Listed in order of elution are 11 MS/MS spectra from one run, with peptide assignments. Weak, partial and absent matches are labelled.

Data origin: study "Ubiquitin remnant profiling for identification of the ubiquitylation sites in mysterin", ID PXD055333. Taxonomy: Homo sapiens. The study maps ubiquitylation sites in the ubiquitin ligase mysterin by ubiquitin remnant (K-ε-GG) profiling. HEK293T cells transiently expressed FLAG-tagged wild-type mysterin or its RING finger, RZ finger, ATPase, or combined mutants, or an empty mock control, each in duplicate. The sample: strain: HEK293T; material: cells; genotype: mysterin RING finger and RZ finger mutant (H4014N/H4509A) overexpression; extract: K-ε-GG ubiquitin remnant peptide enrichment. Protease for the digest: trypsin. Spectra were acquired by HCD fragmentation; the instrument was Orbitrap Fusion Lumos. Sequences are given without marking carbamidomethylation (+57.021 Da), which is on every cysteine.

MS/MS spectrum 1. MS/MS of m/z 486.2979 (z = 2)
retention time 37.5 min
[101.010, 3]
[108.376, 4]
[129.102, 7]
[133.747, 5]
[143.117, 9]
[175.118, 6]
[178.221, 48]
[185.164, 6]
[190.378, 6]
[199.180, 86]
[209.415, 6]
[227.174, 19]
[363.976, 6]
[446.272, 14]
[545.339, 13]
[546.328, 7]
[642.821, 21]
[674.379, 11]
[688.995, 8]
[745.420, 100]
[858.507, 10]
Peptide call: LIAEVK(+114.04)GK
Confidence in the match: strong
Alternative assignments: nothing close
Molecular formula: C43H78N12O13
Error: +0.1 ppm
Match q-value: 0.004
Protein match: Kinetochore protein Spc25 (SPC25, Q9HBM1)
Residues: 85-92
Observed mass: 970.581 Da
Ions assigned: 446.27: y3 | 545.34: y4 | 674.38: y5 | 745.42: y6 | 858.51: y7 | 227.17: b2 | 129.10: y1-H2O | 199.18: a2

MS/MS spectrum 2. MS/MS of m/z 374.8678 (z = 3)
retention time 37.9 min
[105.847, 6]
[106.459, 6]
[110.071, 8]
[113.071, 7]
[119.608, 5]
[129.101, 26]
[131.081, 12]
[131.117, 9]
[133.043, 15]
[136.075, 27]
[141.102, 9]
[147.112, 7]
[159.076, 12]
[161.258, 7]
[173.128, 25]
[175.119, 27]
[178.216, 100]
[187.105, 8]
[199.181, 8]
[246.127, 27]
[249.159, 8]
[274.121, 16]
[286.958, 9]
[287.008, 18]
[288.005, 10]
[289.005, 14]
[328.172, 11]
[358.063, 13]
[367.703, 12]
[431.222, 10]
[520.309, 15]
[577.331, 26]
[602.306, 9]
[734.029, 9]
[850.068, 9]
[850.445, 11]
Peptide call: no reliable match
Observed mass: 1121.582 Da

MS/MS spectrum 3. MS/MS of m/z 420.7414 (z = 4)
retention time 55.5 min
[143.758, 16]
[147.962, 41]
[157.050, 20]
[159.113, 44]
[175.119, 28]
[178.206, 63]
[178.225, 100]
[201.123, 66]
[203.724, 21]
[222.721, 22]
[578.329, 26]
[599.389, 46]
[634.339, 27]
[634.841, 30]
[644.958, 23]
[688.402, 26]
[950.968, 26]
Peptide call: unidentified
Observed mass: 1678.936 Da

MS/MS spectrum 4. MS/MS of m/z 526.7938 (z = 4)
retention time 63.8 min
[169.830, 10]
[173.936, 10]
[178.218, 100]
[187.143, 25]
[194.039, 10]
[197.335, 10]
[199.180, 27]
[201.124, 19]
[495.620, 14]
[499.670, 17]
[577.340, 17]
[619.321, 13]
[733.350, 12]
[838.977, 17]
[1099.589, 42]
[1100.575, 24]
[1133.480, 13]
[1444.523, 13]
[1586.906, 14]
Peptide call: none found
Observed mass: 2103.146 Da

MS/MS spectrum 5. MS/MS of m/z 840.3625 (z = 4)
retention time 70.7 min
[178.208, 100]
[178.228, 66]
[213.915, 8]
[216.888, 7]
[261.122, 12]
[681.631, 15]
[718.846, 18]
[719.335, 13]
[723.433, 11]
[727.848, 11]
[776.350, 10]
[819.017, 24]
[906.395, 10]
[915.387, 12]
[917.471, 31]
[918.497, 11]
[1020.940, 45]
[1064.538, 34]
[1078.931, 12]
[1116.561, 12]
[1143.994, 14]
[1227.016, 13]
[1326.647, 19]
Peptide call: GEPYMSIQPAEDPDDYDDGFSMK(+114.04)HTATAR
Confidence in the match: weak
Alternative assignments: nothing close
Observed mass: 3357.421 Da
Ions assigned: 1116.56: y9 | 1020.94: y17++ | 1227.02: y21++ | 906.40: b8

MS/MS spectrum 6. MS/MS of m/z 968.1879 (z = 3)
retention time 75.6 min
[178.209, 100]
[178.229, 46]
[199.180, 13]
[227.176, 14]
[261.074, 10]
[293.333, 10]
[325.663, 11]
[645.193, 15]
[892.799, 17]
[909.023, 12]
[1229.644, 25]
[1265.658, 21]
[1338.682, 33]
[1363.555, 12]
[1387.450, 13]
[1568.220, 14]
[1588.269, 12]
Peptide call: none found
Observed mass: 2901.542 Da

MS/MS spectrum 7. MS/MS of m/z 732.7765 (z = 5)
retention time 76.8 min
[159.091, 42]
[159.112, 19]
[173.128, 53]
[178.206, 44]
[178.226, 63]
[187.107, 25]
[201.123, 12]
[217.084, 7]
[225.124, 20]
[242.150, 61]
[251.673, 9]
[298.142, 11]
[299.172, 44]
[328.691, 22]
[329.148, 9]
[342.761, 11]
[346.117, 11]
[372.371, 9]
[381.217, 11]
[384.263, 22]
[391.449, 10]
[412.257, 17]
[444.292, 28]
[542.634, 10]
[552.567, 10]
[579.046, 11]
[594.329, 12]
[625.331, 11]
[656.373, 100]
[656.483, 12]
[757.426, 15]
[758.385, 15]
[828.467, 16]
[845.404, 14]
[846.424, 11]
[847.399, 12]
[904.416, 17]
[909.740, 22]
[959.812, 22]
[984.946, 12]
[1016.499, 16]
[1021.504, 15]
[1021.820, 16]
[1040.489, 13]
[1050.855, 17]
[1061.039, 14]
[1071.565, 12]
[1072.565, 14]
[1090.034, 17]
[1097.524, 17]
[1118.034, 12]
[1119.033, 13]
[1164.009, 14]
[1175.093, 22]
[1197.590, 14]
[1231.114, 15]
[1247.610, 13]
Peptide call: none found
Observed mass: 3658.846 Da

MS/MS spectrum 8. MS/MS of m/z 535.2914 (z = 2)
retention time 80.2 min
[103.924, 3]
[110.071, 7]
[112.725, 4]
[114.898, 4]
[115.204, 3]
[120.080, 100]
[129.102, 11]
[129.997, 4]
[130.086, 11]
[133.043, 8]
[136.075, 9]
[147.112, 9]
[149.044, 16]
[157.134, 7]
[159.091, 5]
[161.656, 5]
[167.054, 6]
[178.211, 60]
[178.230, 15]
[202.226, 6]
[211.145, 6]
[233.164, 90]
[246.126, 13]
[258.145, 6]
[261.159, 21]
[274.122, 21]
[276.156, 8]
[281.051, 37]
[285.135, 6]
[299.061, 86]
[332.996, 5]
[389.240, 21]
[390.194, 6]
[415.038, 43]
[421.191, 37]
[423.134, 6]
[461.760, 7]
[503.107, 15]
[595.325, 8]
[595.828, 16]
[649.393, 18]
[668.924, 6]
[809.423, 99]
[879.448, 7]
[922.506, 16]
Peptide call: FLCIFLEK
Confidence in the match: strong
Alternative assignments: nothing close
Molecular formula: C52H80N10O12S
Error: +0.4 ppm
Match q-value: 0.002
Protein match: DNA-dependent protein kinase catalytic subunit (PRKDC, P78527)
Residues: 88-95
Observed mass: 1068.568 Da
Ions assigned: 147.11: y1 | 276.16: y2 | 389.24: y3 | 649.39: y5 | 809.42: y6 | 922.51: y7 | 461.76: y7++ | 261.16: b2 | 421.19: b3 | 129.10: y1-H2O | 130.09: y1-NH3 | 258.15: y2-H2O | 233.16: a2 | 246.13: internal LC-CO | 274.12: internal LC | 120.08: imm(F) | 133.04: imm(C(cam))

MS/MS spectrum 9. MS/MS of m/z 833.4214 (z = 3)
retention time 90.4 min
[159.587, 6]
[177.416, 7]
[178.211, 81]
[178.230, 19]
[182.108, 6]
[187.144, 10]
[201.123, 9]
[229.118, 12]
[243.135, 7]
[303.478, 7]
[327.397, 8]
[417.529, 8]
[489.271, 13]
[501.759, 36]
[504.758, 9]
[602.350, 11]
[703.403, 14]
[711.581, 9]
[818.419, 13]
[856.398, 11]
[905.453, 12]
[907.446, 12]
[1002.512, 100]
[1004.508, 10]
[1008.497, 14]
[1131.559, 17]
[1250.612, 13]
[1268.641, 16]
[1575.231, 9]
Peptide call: unassigned
Observed mass: 2497.242 Da

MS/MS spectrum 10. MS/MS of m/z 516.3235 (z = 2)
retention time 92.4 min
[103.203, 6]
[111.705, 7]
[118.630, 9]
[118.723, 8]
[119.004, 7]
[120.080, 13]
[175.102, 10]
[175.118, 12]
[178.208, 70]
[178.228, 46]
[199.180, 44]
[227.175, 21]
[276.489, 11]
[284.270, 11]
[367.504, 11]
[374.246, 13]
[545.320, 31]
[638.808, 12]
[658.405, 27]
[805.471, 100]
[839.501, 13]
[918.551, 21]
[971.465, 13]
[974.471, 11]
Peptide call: ILFIWAIR
Confidence in the match: strong
Alternative assignments: nothing close
Molecular formula: C53H82N12O9
Error: -0.3 ppm
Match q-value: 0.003
Observed mass: 1030.632 Da
Ions assigned: 175.12: y1 | 545.32: y4 | 658.41: y5 | 805.47: y6 | 918.55: y7 | 227.18: b2 | 374.25: b3 | 839.50: b7-H2O | 199.18: a2 | 120.08: imm(F)

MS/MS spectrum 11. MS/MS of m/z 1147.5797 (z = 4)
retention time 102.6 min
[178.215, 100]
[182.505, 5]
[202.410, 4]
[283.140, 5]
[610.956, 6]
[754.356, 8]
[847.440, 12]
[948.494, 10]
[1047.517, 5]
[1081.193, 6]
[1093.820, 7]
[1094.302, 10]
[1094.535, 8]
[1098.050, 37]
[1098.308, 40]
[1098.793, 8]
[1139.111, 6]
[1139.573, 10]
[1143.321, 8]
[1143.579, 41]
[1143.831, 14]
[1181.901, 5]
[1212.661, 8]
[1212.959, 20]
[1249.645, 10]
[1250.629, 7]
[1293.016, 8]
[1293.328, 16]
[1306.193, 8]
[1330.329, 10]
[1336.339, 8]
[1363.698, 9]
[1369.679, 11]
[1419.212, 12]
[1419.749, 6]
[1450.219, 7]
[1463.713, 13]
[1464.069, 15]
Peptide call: none found
Observed mass: 4586.290 Da